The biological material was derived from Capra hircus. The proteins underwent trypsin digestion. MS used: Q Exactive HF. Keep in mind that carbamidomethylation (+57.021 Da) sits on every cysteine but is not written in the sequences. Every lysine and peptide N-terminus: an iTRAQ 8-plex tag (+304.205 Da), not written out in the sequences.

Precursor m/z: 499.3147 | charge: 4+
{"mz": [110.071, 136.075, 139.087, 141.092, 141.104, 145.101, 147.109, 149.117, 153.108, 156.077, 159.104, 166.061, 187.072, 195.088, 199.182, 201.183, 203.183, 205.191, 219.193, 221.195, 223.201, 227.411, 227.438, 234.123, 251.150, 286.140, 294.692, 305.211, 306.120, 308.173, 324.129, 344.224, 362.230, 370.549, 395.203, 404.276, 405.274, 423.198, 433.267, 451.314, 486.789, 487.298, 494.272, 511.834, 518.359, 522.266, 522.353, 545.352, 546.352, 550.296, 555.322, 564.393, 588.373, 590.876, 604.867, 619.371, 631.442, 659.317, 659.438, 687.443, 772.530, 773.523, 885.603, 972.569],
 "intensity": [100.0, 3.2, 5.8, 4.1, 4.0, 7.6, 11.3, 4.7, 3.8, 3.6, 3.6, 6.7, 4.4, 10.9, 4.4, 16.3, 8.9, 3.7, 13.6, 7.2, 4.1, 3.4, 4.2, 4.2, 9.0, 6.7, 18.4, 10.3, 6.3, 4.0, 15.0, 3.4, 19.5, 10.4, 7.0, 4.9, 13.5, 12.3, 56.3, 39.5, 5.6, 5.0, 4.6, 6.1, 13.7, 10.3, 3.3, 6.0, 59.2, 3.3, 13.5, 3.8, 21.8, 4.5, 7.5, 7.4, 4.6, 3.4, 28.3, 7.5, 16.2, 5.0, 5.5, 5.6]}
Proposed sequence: GALILIHGEVVHK (0.99)
PTMs: only the fixed ones
Mass error: -0.0 ppm
Backbone bonds with an ion: 11 of 12
Ions assigned: imm(H) at 110.071, int(GE) at 187.072, int(HG) at 195.088, int(IH) at 251.150, int(GEV) at 286.140, y2 2+ at 294.692, intact tag at 305.211, int(HGE-H2O) at 306.120, int(IHG) at 308.173, int(HGE) at 324.129, y3 2+ at 344.224, b1 at 362.230, y7 3+ at 370.549, a2 at 405.274, int(HGEV) at 423.198, b2 at 433.267, y1 at 451.314, y6 2+ at 486.789, b7 2+ at 511.834, a3 at 518.359, b3 at 546.352, y7 2+ at 555.322, y2 at 588.373, b9 2+ at 604.867, a4 at 631.442, b4 at 659.438, y3 at 687.443, b5 at 772.530, b6 at 885.603, y6 at 972.569